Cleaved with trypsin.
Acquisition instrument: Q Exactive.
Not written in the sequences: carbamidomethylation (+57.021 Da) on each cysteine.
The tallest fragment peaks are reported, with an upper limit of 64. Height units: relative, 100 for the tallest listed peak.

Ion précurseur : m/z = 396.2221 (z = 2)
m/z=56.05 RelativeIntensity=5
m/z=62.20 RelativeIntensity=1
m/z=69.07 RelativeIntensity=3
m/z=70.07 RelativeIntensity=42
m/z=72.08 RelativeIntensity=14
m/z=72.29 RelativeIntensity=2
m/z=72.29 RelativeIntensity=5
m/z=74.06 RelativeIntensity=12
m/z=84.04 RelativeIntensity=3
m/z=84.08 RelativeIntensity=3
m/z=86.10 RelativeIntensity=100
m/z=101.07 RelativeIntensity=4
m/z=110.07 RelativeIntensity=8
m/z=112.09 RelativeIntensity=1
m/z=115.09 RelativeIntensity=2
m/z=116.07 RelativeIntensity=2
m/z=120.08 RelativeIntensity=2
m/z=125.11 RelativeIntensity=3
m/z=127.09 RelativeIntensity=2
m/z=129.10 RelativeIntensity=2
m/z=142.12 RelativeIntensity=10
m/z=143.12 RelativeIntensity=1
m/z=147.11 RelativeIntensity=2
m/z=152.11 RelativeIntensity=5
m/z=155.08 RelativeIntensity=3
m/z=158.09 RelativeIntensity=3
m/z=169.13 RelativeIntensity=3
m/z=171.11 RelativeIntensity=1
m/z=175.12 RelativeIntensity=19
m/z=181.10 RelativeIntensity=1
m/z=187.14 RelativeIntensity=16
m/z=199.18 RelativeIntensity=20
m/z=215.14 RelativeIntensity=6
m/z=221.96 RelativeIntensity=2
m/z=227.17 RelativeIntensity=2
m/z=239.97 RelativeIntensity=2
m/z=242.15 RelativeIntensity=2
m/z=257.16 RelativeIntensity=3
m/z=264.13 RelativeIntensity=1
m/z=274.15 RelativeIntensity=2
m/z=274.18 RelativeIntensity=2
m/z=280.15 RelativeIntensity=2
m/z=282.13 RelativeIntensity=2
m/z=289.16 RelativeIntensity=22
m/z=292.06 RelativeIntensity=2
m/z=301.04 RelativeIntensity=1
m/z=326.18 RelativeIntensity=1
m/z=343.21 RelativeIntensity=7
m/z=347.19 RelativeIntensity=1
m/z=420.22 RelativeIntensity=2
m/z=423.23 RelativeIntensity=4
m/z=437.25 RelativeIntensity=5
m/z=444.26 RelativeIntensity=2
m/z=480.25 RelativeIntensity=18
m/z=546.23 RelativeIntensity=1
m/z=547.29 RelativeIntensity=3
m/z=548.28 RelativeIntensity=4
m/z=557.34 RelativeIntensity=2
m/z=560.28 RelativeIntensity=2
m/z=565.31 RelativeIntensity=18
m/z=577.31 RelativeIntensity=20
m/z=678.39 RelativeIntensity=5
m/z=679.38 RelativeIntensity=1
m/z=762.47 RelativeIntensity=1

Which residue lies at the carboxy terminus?
R = arginine.

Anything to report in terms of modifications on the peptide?
None.

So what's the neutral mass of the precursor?
790.430 Da, from (m/z − 1.00728) × 2.

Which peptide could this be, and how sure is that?
  LTPGTFR, probable, 85%

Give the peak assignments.
70.07  imm. P
74.06  imm. T
86.10  imm. L/I
112.09  imm. R-NH3
120.08  imm. F
127.09  int(PG-CO)
155.08  int(PG)
158.09  y1-NH3+
175.12  y1+
187.14  a2+
215.14  b2+
280.15  y5-H2O++
289.16  y5++
423.23  y3+
480.25  y4+
560.28  y5-NH3+
577.31  y5+

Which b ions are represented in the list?
b2.

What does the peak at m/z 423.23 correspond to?
That's y3+ at m/z 423.23, in other words the last 3 residues (TFR), charge 1+.

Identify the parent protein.
Putative Nitrite oxidoreductase, membrane subunit (NITMOv2_3617, A0A0K2GGP7), residues 115 to 121; it is shared, with other genes numbering 1.

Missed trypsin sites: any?
No.